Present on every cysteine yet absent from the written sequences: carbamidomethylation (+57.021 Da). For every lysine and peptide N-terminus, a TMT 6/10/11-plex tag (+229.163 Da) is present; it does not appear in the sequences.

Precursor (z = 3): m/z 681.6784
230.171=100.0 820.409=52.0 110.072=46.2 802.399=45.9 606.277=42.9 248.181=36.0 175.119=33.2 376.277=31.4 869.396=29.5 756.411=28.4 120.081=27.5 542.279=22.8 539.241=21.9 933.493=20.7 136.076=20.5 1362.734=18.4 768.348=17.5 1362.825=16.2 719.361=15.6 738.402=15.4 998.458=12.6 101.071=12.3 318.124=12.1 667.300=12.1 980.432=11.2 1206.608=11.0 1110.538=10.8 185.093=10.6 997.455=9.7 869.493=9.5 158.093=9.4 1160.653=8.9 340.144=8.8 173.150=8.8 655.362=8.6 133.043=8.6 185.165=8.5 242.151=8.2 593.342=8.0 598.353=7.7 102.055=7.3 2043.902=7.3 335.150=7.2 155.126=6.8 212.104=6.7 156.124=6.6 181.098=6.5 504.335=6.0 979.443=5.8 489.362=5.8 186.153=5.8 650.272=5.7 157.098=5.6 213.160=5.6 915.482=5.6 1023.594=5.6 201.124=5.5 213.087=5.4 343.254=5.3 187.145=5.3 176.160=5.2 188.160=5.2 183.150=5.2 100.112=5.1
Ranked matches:
- M[Oxidation]NDLTIIQTTQGFCR | 99%
Modifications: oxidation on M1 | Formula: C83[13C]4H144N23[15N]O28S2 | Precursor error: +0.3 ppm | Intensity explained: 61% | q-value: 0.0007 | Protein's organism: Homo sapiens
Interpreted peaks: 230.171 [cleaved tag] | 820.409 [b5] | 802.399 [b5-H2O] | 606.277 [b3] | 175.119 [y1] | 869.396 [y7] | 756.411 [b5-CH4SO] | 120.081 [immonium F] | 542.279 [b3-CH4SO] | 539.241 [y4] | 933.493 [b6] | 768.348 [y6] | 719.361 [b4] | 101.071 [immonium Q] | 318.124 [y2-NH3] | 667.300 [y5] | 980.432 [y8-NH3] | 1110.538 [y9] | 997.455 [y8] | 869.493 [b6-CH4SO] | 158.093 [y1-NH3] | 655.362 [b4-CH4SO] | 133.043 [immonium C(cam)] | 242.151 [internal IQ] | 335.150 [y2] | 979.443 [y8-H2O] | 650.272 [y5-NH3] | 915.482 [b6-H2O]

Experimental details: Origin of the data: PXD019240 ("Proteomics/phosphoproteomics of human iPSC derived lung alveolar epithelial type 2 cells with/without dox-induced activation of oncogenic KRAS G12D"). Sample: Homo sapiens. Sample conditions: strain: iPSC line with NKX2-1 GFP and SFTPC tdTomato reporters; material: iPSC-derived alveolar epithelial type 2 cells; genotype: doxycycline-inducible KRAS G12D in AAVS1; extract: whole proteome; tmt mix: doxycycline vs vehicle. Proteins were cut into peptides with trypsin. Instrument used: Q Exactive HF-X. Where isotope peaks gave a fragment's charge, it was converted to its singly charged m/z.